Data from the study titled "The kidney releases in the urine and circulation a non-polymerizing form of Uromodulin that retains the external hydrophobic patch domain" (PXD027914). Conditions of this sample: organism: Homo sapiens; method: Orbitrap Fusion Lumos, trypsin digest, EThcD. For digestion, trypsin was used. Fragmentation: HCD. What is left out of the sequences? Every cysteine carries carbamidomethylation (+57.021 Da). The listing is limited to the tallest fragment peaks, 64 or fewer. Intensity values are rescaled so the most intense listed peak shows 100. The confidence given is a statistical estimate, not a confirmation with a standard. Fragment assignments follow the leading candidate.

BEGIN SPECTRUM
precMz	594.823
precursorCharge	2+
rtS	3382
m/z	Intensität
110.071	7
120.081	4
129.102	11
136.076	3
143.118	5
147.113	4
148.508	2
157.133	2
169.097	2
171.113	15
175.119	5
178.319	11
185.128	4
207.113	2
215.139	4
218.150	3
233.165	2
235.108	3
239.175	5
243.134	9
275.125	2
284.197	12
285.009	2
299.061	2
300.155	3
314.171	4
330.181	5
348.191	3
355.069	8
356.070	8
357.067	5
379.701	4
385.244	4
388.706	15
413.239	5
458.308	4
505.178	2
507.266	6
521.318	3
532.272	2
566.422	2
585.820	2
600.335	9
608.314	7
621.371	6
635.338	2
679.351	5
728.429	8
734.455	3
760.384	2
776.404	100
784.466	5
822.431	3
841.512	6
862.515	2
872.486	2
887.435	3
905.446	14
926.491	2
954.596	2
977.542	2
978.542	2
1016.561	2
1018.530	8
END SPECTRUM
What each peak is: 120.081 = imm(F) | 143.118 = a2 | 157.133 = int AL-CO | 169.097 = int PA | 171.113 = b2 | 175.119 = y1 | 185.128 = int AL | 215.139 = int LE-CO | 243.134 = int LE | 284.197 = b3 | 314.171 = int ALE | 379.701 = y8-H2O++ | 385.244 = a4 | 388.706 = y8++ | 413.239 = b4 | 507.266 = y5 | 585.820 = parent-H2O++ | 608.314 = y6 | 679.351 = y7 | 776.404 = y8 | 887.435 = y9-H2O | 905.446 = y9 | 1018.530 = y10
Top candidate: VALEPATGGAFR (99%)
Explained intensity: 60%
Bond coverage: 7 of 11
Measured neutral mass: 1187.631 Da